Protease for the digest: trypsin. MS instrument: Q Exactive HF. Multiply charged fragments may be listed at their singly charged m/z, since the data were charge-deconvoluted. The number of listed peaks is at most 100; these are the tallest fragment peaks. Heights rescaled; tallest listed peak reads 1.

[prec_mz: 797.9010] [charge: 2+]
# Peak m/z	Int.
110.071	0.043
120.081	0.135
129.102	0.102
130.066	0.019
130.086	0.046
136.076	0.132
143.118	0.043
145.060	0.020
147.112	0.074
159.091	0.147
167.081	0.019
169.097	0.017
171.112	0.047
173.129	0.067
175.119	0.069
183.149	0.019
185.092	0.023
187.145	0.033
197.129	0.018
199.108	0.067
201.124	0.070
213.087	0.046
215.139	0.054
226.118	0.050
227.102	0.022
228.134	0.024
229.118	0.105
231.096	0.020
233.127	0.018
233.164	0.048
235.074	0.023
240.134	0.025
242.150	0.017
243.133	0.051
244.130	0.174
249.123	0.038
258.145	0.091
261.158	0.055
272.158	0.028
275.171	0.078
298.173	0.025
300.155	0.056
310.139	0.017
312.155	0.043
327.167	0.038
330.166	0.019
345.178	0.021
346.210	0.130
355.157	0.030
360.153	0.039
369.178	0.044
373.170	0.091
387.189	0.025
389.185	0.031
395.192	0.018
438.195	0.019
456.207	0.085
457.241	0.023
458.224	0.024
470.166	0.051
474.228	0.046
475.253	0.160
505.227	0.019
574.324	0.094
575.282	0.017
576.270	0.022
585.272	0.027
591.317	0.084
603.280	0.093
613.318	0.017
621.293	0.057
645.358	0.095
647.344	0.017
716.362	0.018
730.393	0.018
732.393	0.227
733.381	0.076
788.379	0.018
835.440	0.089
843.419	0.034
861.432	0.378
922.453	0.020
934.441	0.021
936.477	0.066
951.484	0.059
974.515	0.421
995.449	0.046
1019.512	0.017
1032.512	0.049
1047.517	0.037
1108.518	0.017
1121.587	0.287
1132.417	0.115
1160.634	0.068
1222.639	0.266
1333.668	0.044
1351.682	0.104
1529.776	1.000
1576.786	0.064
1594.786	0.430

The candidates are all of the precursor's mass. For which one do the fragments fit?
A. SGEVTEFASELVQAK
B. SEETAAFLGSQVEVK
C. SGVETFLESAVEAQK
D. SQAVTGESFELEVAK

It's C: SGVETFLESAVEAQK.

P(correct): 99%
Ions assigned:
| m/z | ion |
|---|---|
| 974.52 | y(9) |
| 861.43 | y(8) |
| 1121.59 | y(10) |
| 1222.64 | y(11) |
| 732.39 | y(7) |
| 244.13 | b(3) |
| 475.25 | y(4) |
| 120.08 | Imm-F |
| 346.21 | y(3) |
| 229.12 | int. VE |
| 1351.68 | y(12) |
| 129.10 | y(1)-H2O |
| 645.36 | y(6) |
| 574.32 | y(5) |
| 603.28 | b(6)-H2O |
| 373.17 | b(4) |
| 258.15 | y(2)-NH3 |
| 456.21 | b(5)-H2O |
| 275.17 | y(2) |
| 147.11 | y(1) |
| 201.12 | int. VE-CO |
| 621.29 | b(6) |
| 300.16 | int. AVE |
| 261.16 | int. FL |
| 215.14 | int. LE-CO |
| 243.13 | int. LE |
| 226.12 | b(3)-H2O |
| 233.16 | int. FL-CO |
| 171.11 | int. AV |
| 213.09 | int. ET-H2O |
| 474.23 | b(5) |
| 130.09 | y(1)-NH3 |
| 1333.67 | y(12)-H2O |
| 143.12 | int. AV-CO |
| 312.16 | int. VET-H2O |
| 249.12 | int. TF |
| 843.42 | y(8)-H2O |
| 355.16 | b(4)-H2O |
| 387.19 | int. GVET |
| 458.22 | y(4)-NH3 |
| 457.24 | y(4)-H2O |
| 345.18 | a(4) |
| 145.06 | b(2) |
| 231.10 | int. ET |
| 330.17 | int. VET |
| 716.36 | b(7)-H2O |